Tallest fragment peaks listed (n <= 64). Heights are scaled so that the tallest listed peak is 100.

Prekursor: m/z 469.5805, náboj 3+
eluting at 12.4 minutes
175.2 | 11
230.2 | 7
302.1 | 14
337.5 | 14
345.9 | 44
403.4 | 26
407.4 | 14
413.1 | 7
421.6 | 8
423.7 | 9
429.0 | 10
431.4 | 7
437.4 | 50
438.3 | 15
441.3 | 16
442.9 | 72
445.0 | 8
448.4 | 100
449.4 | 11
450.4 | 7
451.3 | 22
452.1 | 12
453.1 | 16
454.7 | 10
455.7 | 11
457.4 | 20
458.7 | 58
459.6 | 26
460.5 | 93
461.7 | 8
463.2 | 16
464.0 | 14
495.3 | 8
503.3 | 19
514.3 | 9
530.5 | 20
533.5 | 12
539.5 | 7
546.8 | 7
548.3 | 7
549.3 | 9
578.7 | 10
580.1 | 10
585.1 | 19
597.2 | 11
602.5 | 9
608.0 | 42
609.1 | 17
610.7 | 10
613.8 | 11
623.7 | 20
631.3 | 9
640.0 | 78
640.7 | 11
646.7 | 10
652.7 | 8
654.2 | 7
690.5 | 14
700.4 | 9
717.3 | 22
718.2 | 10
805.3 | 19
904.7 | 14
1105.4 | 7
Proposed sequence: KGAM[Oxidation]VVDC[Carbamidomethyl]AGVKR
Conf.: 99%
PTMs: oxidation on M4 and carbamidomethylation on C8 | Calculated mass: 1405.7170 Da | Error: +1.9 ppm | Backbone bonds with an ion: 7 of 12 | Protein match: Prephenate dehydrogenase (CLNEO_13270, A0A136WFL9) | Protein positions: 83-95 | Measured neutral mass: 1405.720 Da | Stretches of unproven order: G2-V5, G10-K12
Matched peaks:
175.2 | 11 y1
230.2 | 7 y4++
302.1 | 14 b6++
337.5 | 14 unassigned
345.9 | 44 y6++
403.4 | 26 y7++
407.4 | 14 unassigned
413.1 | 7 unassigned
421.6 | 8 unassigned
423.7 | 9 unassigned
429.0 | 10 unassigned
431.4 | 7 unassigned
437.4 | 50 unassigned
438.3 | 15 unassigned
441.3 | 16 y4-H2O
442.9 | 72 unassigned
445.0 | 8 unassigned
448.4 | 100 unassigned
449.4 | 11 unassigned
450.4 | 7 unassigned
451.3 | 22 unassigned
452.1 | 12 unassigned
453.1 | 16 y8++
454.7 | 10 unassigned
455.7 | 11 unassigned
457.4 | 20 unassigned
458.7 | 58 unassigned
459.6 | 26 unassigned
460.5 | 93 unassigned
461.7 | 8 unassigned
463.2 | 16 unassigned
464.0 | 14 unassigned
495.3 | 8 unassigned
503.3 | 19 b5 or b10++
514.3 | 9 unassigned
530.5 | 20 y5
533.5 | 12 unassigned
539.5 | 7 unassigned
546.8 | 7 unassigned
548.3 | 7 unassigned
549.3 | 9 unassigned
578.7 | 10 unassigned
580.1 | 10 unassigned
585.1 | 19 unassigned
597.2 | 11 unassigned
602.5 | 9 b6 or y11-H2O++
608.0 | 42 b12-H2O++
609.1 | 17 unassigned
610.7 | 10 unassigned
613.8 | 11 unassigned
623.7 | 20 unassigned
631.3 | 9 unassigned
640.0 | 78 y12++
640.7 | 11 unassigned
646.7 | 10 unassigned
652.7 | 8 unassigned
654.2 | 7 unassigned
690.5 | 14 y6
700.4 | 9 unassigned
717.3 | 22 b7
718.2 | 10 b7 isotope
805.3 | 19 y7
904.7 | 14 y8
1105.4 | 7 unassigned

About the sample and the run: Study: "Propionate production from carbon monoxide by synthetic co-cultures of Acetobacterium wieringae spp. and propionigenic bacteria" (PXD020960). The study's record names Acetobacterium wieringae and Anaerotignum neopropionicum DSM 3847. The enzyme used for digestion was trypsin. Spectra were acquired by CID fragmentation; the instrument was LTQ Orbitrap. MS2 resolution: low (0.5 m/z tolerance).